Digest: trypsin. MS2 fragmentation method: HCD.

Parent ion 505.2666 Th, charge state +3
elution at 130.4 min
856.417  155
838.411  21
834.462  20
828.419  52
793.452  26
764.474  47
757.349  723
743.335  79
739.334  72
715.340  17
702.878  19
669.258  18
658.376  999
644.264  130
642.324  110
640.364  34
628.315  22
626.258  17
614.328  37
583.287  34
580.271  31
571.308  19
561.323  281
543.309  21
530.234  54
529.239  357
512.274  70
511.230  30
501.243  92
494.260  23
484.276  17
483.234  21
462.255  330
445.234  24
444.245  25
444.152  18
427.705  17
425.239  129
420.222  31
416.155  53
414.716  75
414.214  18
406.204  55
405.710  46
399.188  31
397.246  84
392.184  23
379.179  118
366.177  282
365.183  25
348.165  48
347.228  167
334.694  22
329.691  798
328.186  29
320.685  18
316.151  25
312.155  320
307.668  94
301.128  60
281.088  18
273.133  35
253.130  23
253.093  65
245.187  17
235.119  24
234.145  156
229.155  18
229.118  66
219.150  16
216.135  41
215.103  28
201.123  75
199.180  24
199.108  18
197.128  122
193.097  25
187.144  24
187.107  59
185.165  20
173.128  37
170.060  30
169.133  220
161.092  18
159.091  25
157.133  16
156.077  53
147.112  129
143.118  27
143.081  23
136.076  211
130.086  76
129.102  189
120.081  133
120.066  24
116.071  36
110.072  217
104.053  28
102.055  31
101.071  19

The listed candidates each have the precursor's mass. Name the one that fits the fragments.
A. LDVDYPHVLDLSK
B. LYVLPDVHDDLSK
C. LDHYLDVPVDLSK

Result: C, LDHYLDVPVDLSK. For the b and y ions, the match counts are 6 for A, 4 for B and 14 for C.

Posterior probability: 99%
Assignments:
y1: 147.112
y2: 234.145
y3: 347.228
y4: 462.255
y5: 561.323
y6: 658.376
y6^2+: 329.691
b2: 229.118
b3: 366.177
b4: 529.239
b5: 642.324
b6: 757.349
b6^2+: 379.179
b7: 856.417
y1-H2O: 129.102
y1-NH3: 130.086
y2-H2O: 216.135
y4-H2O: 444.245
y5-H2O: 543.309
y6-H2O: 640.364
y6-H2O^2+: 320.685
y9-H2O^2+: 484.276
b3-H2O: 348.165
b4-H2O: 511.230
b6-H2O: 739.334
b7-H2O: 838.411
a2: 201.123
a4: 501.243
a5: 614.328
a7: 828.419
int VP-CO: 169.133
int DV-CO: 187.107
int VP: 197.128
int DV: 215.103
int DH: 253.093
int HY-CO: 273.133
int HY: 301.128
int DVP: 312.155
int DLS: 316.151
int LDV: 328.186
int YLD: 392.184
int HYL: 414.214
int DHY: 416.155
int LDVP: 425.239
int PVDLS: 512.274
imm. H: 110.072
imm. Y: 136.076